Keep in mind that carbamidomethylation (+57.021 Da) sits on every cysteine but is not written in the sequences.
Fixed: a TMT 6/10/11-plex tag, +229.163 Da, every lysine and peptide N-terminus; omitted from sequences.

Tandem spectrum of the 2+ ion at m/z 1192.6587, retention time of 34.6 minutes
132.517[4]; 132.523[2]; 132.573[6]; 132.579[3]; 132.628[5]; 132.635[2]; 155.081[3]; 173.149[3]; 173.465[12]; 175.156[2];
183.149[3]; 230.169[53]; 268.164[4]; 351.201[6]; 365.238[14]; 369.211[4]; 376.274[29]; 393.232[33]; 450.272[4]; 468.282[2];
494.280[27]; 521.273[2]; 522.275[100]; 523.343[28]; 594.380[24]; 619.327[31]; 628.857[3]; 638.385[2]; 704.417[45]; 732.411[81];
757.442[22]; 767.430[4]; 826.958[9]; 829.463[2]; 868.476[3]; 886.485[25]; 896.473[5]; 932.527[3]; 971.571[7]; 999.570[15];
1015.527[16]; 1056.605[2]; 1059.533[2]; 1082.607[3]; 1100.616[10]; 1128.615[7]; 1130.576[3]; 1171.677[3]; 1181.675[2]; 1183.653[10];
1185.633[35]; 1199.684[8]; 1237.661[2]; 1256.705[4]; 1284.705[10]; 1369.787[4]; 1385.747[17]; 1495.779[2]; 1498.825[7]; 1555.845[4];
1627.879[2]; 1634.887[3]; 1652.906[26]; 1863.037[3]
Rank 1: YEPLPGLTVGLEEYAFK 99%
Chemical formula: C108[13C]8H176N20[15N]2O31
Calculated mass: 2383.3081 Da
Precursor mass error: -2.2 ppm
Protein's organism: Chaetomium thermophilum
Peaks accounted for:
mz,ion
376.274,y1 +K
523.343,y2 +F
594.380,y3 +A
757.442,y4 +Y
1015.527,y6 +EE
1128.615,y7 +L
1185.633,y8 +G
1284.705,y9 +V
1385.747,y10 +T
1555.845,y12 +GL
1652.906,y13 +P
826.958,y13^2
1863.037,y15 +PL
393.232,b1 +Y
522.275,b2 +E
619.327,b3 +P
732.411,b4 +L
829.463,b5 +P
886.485,b6 +G
999.570,b7 +L
1100.616,b8 +T
1199.684,b9 +V
1256.705,b10 +G
1369.787,b11 +L
1498.825,b12 +E
1627.879,b13 +E
1634.887,y13-H2O
868.476,b6-H2O
1082.607,b8-H2O
1181.675,b9-H2O
365.238,a1
494.280,a2
704.417,a4
971.571,a7
1183.653,precursor-H2O^2
155.081,internal PG
268.164,internal LPG
369.211,internal PGLT
468.282,internal PGLTV
230.169,intact tag

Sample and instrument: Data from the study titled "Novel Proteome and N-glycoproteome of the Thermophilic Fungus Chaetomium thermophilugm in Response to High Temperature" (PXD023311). The sample is from Thermochaetoides thermophila. Experimental condition: strain: CGMCC 3.17990; material: mycelium; medium: CCM medium; time: 3 days growth; temperature: 30, 50 and 55 °C mixed in one TMT set; fraction: 5. Digest: trypsin. Instrument used: Q Exactive Plus. Fragmentation used: HCD.